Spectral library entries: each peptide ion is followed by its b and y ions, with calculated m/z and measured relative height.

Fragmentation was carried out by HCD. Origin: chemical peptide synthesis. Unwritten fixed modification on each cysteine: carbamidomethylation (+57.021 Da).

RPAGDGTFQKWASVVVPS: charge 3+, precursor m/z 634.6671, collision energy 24
203.10 100 y2
302.17 5 y3
497.25 1 b5
658.33 3 b12^2
701.85 3 b13^2
751.38 15 b14^2
800.92 29 b15^2
802.38 1 b8
850.45 57 b16^2
873.45 2 y17^2
930.44 2 b9

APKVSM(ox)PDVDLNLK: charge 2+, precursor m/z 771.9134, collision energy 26
147.11 22 y1
169.10 15 b2
260.20 17 y2
297.19 39 b3
374.24 17 y3
396.26 75 b4
483.29 8 b5
487.32 42 y4
585.30 5 b11^2
602.35 6 y5
630.33 47 b6
642.32 8 b12^2
687.87 100 y12^2
698.86 7 b13^2
701.42 15 y6
727.38 6 b7
736.39 58 y13^2
842.41 7 b8
913.50 95 y8
1056.50 23 b10
1060.53 15 y9
1147.57 66 y10
1169.59 7 b11
1246.63 40 y11
1283.63 14 b12
1374.73 8 y12

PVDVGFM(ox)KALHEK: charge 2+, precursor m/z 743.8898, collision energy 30
147.11 25 y1
197.13 38 b2
276.16 28 y2
312.16 100 b3
411.22 19 b4
413.21 37 y3
468.25 13 b5
526.30 25 y4
538.78 12 y9^2
588.32 30 y10^2
597.34 16 y5
606.32 22 b11^2
615.31 20 b6
645.83 49 y11^2
670.84 30 b12^2
695.36 15 y12^2
725.43 21 y6
872.47 19 y7
1019.53 10 y8
1074.57 10 b10
1076.56 47 y9
1175.62 17 y10
1211.62 10 b11
1290.65 21 y11

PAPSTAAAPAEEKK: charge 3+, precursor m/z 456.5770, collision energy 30
147.11 31 y1
169.10 23 b2
266.15 1 b3
275.21 12 y2
351.20 81 y6^2
353.18 5 b4
386.71 7 y7^2
404.25 5 y3
454.23 8 b5
525.27 44 b6
533.29 11 y4
596.30 40 b7
600.32 18 y12^2
604.33 21 y5
667.34 8 b8
701.38 100 y6
772.42 14 y7
843.46 12 y8
914.49 4 y9
1015.54 4 y10
1102.57 4 y11

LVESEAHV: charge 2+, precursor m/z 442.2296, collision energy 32
118.09 3 y1
213.16 34 b2
255.15 86 y2
326.18 31 y3
342.20 2 b3
455.22 9 y4
542.26 35 y5
671.30 100 y6
770.37 31 y7

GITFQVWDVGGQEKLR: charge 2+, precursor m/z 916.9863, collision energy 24
272.16 14 b3
646.36 29 b6
707.88 14 y12^2
781.41 29 y13^2
787.44 57 y7
831.93 43 y14^2
832.44 29 b7
886.51 57 y8
947.46 14 b8
1001.54 43 y9
1187.62 100 y10
1286.69 29 y11

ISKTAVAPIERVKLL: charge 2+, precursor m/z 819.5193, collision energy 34
201.12 7 b2
329.22 8 b3
430.27 18 b4
501.30 13 b5
600.37 9 b6
628.45 10 y5
671.41 6 b7
719.46 6 y13^2
753.97 4 b14^2
757.49 5 y6
762.98 4 y14^2
967.63 100 y8
1038.67 84 y9
1137.74 48 y10
1208.77 46 y11
1309.82 49 y12

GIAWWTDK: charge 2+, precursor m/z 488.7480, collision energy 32
147.11 12 y1
171.11 58 b2
242.15 11 b3
262.14 19 y2
363.19 49 y3
368.18 3 y5^2
403.70 2 y6^2
549.27 74 y4
735.35 41 y5
806.38 100 y6

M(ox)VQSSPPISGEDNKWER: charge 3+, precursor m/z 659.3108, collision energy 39
175.12 25 y1
247.11 21 b2
304.16 9 y2
375.17 18 b3
490.24 15 y3
517.24 3 y8^2
549.23 2 b5
560.75 21 y9^2
617.30 7 y10^2
618.34 7 y4
665.82 34 y11^2
714.35 73 y12^2
732.38 50 y5
847.41 20 y6
976.45 7 y7
1033.47 36 y8
1120.50 100 y9
1233.59 26 y10
1330.64 66 y11
1427.69 11 y12

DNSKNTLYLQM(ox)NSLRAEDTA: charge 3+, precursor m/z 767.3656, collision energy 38
191.10 89 y2
230.08 58 b2
306.13 4 y3
317.11 23 b3
330.65 7 b6^2
387.19 11 b7^2
445.20 13 b4
468.72 8 b8^2
506.21 5 y5
559.25 43 b5
660.29 87 b6
662.31 50 y6
773.38 100 b7
775.39 64 y7
862.43 64 y8
936.44 52 b8
976.47 94 y9
1049.53 12 b9
1123.50 33 y10
1251.56 15 y11

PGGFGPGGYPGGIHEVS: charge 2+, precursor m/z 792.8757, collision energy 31
106.05 5 y1
155.08 15 b2
205.12 1 y2
212.10 41 b3
359.17 22 b4
416.19 27 b5
471.22 29 y4
513.25 3 b6
570.27 4 b7
584.30 2 y5
585.28 9 y12^2
613.79 5 y13^2
626.30 68 b14^2
627.29 7 b8
641.33 4 y6
687.33 3 y14^2
690.82 100 b15^2
698.35 4 y7
715.84 2 y15^2
740.35 28 b16^2
790.35 32 b9
795.40 64 y8
958.46 8 y9
1001.45 9 b12
1015.48 7 y10
1072.51 6 y11
1114.53 30 b13
1169.56 28 y12
1226.58 24 y13
1251.59 3 b14
1430.67 3 y15
1487.69 4 y16

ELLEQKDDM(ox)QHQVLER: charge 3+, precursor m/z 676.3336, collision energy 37
175.12 67 y1
243.13 100 b2
304.16 19 y2
356.22 9 b3
391.22 19 y6^2
417.25 41 y3
485.26 3 b4
516.31 53 y4
528.77 6 y8^2
586.28 8 y9^2
643.79 10 y10^2
644.37 66 y5
707.84 17 y11^2
756.34 2 b12^2
771.87 2 y12^2
781.43 48 y6
836.39 8 y13^2
892.93 7 y14^2
909.49 14 y7
971.47 4 b8
1056.53 5 y8
1171.55 3 y9
1286.58 5 y10

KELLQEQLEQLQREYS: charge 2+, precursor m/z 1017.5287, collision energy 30
258.14 43 b2
371.23 99 b3
484.31 72 b4
554.26 82 y4
612.37 45 b5
682.32 78 y5
741.41 51 b6
795.40 63 y6
818.95 45 b13^2
869.47 58 b7
883.48 91 b14^2
923.46 92 y7
953.48 9 y15^2
965.01 100 b15^2
982.56 37 b8
1052.50 99 y8
1111.60 25 b9
1165.58 74 y9
1239.66 24 b10
1293.64 63 y10
1352.74 17 b11
1422.69 62 y11
1550.74 24 y12